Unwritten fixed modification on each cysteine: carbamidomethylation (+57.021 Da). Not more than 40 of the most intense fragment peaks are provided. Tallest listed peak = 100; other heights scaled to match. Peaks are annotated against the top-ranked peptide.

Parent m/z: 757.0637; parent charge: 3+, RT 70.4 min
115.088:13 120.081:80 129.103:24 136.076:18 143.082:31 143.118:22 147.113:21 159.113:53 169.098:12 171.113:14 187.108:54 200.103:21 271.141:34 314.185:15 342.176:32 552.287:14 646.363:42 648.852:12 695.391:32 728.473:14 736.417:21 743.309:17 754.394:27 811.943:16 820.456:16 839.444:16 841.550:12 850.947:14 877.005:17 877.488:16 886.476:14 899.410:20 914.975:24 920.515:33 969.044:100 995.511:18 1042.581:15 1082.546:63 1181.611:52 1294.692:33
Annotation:
147.113	y1
552.287	y5
736.417	y7
995.511	y9
1082.546	y10
1181.611	y11
1294.692	y12
850.947	y16(2+)
886.476	y17(2+)
914.975	y18(2+)
143.082	b2
271.141	b4
342.176	b5
129.103	y1-H2O
115.088	a2
314.185	a5
200.103	int AAG
136.076	immonium Y
Proposed sequence: AAAGAVGAGYSVIVSCVALNHGPK (99%)
PTMs: only the fixed ones
Elemental formula: C99H161N29O30S
Theoretical neutral mass: 2268.1685 Da
Precursor mass error: +0.3 ppm
Matched intensity: 42%
Cleavages seen: 13 of 23
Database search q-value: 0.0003
Species: Danio rerio
Termini: one end was not made by the enzyme
Order not fixed by the main ion series: A3-G4, G9-V12, C16-V17, A18-L19, N20-P23

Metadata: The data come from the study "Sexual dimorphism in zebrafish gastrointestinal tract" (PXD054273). Organism(s): Danio rerio. Conditions of this sample: material: gastrointestinal tract. The proteins were cleaved with trypsin. The fragmentation method was HCD, and the measurements were made on Q Exactive HF.